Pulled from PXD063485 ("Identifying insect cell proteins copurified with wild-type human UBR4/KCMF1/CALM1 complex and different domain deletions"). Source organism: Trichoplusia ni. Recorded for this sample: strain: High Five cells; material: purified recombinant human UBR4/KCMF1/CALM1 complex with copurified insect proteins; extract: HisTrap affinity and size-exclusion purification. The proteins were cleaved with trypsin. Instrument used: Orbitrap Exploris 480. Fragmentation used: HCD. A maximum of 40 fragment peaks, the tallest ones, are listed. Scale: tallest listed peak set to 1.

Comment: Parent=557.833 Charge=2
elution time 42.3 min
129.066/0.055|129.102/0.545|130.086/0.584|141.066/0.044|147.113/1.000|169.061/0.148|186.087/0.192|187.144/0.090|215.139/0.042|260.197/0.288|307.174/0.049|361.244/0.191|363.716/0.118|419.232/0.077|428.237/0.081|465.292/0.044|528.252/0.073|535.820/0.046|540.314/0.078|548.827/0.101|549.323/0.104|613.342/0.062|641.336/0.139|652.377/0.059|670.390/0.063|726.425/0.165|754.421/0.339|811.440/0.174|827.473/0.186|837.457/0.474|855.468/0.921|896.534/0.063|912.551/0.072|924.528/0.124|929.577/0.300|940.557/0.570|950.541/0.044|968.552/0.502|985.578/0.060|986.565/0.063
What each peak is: {"129.102": "y1-H2O", "130.086": "y1-NH3", "147.113": "y1", "169.061": "b2-NH3", "186.087": "b2", "187.144": "IT-CO internal", "215.139": "IT internal", "260.197": "y2", "361.244": "y3", "419.232": "b8-H2O^2", "428.237": "b8^2", "465.292": "y8^2", "528.252": "b5", "548.827": "prec-H2O^2", "549.323": "prec-NH3^2", "613.342": "a6", "641.336": "b6", "726.425": "a7", "754.421": "b7", "827.473": "a8", "837.457": "b8-H2O", "855.468": "b8", "912.551": "y8-NH3", "929.577": "y8", "940.557": "a9", "950.541": "b9-H2O", "968.552": "b9"}
Top candidate: GQGERIITIK (almost certain)
Theoretical neutral mass: 1113.6506 Da
Cleavages seen: 6 of 9
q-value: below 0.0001
Measured neutral mass: 1113.651 Da
Residues whose order the peaks leave open: G1-Q2, G3-R5